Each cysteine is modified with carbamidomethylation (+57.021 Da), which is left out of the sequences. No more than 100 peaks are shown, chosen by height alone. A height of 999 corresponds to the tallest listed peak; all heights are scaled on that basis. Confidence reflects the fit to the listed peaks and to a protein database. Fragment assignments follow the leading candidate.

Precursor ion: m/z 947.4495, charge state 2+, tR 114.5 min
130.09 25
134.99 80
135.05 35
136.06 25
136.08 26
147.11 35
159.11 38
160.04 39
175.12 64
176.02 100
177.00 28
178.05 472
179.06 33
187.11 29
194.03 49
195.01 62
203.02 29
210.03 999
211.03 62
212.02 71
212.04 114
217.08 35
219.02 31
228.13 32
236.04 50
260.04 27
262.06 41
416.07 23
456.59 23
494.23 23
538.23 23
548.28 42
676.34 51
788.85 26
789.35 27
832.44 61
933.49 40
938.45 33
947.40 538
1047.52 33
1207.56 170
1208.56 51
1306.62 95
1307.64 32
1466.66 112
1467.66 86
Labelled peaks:
m/z 175.12: y_1
m/z 548.28: y_4
m/z 676.34: y_5
m/z 832.44: y_7
m/z 933.49: y_8
m/z 1047.52: y_9
m/z 1207.56: y_10
m/z 1306.62: y_11
m/z 1466.66: y_12
m/z 788.85: y_13-H2O²⁺
m/z 938.45: parent-H2O²⁺
m/z 789.35: y_13-H2O²⁺ 13C
m/z 1208.56: y_10 13C
m/z 1307.64: y_11 13C
m/z 1467.66: y_12 13C
Candidates:
1. LSVQCVCNTGVQELMR 99%
Chemical formula: C76H132N24O26S3
Cleavages seen: 9 of 15
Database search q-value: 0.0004
Precursor neutral mass: 1892.884 Da

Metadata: The sample analysed here came from Drosophila melanogaster. Experimental condition: material: whole adult flies; extract: anti-GFP immunoprecipitate. The peptides come from proteins digested with trypsin. The data come from Q Exactive.